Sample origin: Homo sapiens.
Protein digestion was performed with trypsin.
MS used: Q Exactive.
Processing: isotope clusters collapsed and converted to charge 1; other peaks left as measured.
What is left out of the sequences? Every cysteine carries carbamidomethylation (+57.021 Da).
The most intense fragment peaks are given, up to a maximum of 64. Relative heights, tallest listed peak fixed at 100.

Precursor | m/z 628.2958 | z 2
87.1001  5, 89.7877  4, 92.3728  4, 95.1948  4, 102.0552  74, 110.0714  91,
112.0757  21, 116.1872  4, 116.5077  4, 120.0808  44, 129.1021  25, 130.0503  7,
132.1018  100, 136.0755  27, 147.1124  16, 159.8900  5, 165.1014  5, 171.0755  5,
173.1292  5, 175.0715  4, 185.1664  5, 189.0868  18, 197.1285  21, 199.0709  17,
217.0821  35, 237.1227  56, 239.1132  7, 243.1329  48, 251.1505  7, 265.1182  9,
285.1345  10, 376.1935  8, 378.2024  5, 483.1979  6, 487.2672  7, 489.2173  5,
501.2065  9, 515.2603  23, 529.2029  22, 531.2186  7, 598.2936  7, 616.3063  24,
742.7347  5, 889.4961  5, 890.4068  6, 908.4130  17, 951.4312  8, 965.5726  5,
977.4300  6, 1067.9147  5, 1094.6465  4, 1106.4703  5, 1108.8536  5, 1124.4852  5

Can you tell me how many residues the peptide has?
It contains 10 residues.

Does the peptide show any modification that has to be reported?
Modifications to report: none.

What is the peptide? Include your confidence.
TYLHTYESEI
Confidence: secure

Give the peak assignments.
immonium E at 102.0552 | immonium H at 110.0714 | y1 at 132.1018 | immonium Y at 136.0755 | internal ES-CO at 189.0868 | internal ES-H2O at 199.0709 | internal ES at 217.0821 | a2 at 237.1227 | internal HT at 239.1132 | y2-H2O at 243.1329 | internal LH at 251.1505 | b2 at 265.1182 | b3 at 378.2024 | a4 at 487.2672 | b8-H2O(2+) at 489.2173 | b4 at 515.2603 | internal HTYE at 531.2186 | b5-H2O at 598.2936 | b5 at 616.3063 | b7-H2O at 890.4068 | b7 at 908.4130 | b8-H2O at 977.4300 | b9-H2O at 1106.4703 | b9 at 1124.4852